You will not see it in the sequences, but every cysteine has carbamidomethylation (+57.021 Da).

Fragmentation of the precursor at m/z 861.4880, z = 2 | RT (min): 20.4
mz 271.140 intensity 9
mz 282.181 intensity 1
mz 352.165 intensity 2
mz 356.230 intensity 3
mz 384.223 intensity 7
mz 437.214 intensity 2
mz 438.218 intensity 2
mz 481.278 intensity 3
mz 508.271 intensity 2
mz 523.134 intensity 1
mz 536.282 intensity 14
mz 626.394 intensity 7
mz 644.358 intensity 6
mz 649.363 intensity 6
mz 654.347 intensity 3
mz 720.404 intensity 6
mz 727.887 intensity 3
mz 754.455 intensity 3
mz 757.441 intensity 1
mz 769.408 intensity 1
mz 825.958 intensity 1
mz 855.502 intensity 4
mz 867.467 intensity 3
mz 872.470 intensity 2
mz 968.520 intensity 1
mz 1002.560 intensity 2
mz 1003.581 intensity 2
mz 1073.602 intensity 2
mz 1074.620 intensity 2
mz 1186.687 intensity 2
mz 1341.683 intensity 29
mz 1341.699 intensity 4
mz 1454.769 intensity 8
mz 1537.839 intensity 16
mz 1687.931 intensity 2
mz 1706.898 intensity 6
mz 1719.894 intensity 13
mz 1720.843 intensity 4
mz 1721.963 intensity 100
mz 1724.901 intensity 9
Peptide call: AIHDVLAFTQPQLLR, 99%
Molecular formula: C79H128N22O21
Error: -0.6 ppm
Bonds covered: 9 of 14
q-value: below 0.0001
Observed mass: 1720.961 Da
Labelled peaks: 437.214 = b4; 536.282 = b5; 626.394 = y5; 649.363 = b6; 720.404 = b7; 754.455 = y6; 825.958 = y14^2+; 855.502 = y7; 867.467 = b8; 968.520 = b9; 1002.560 = y8; 1073.602 = y9; 1186.687 = y10; 1537.839 = y13; 1721.963 = parent

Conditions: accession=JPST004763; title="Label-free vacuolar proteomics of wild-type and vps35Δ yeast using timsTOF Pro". The sample analysed here came from Saccharomyces cerevisiae. Sample conditions: strain: BY4741; material: isolated vacuoles; genotype: vps35 deletion; time: stationary phase. Protein digestion was performed with trypsin. The spectra were recorded on timsTOF Pro.